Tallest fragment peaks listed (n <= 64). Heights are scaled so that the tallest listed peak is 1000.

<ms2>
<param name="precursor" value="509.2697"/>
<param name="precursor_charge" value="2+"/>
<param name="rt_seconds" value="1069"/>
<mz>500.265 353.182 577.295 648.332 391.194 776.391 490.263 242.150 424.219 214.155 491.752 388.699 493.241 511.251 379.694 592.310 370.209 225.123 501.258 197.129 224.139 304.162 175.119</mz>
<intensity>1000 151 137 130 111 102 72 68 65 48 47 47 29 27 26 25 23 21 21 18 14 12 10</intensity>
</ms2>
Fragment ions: 175.119 (y1 +R) | 304.162 (y2 +E) | 391.194 (y3 +S) | 490.263 (y4 +V) | 577.295 (y5 +S) | 648.332 (y6 +A) | 776.391 (y7 +Q) | 388.699 (y7^2) | 242.150 (b2 +QL) | 370.209 (b3 +Q) | 379.694 (y7-H2O^2) | 224.139 (b2-H2O) | 225.123 (b2-NH3) | 353.182 (b3-NH3) | 424.219 (b4-NH3) | 511.251 (b5-NH3) | 214.155 (a2) | 500.265 (prec-H2O^2)
Matches:
  QLQASVSER (prob. 0.99)
Precursor error: -0.2 ppm; Intensity explained: 94%; Observed mass: 1016.525 Da

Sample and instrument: Conditions of this sample: run type: standard. MS2 fragmentation method: HCD. Origin: chemical peptide synthesis.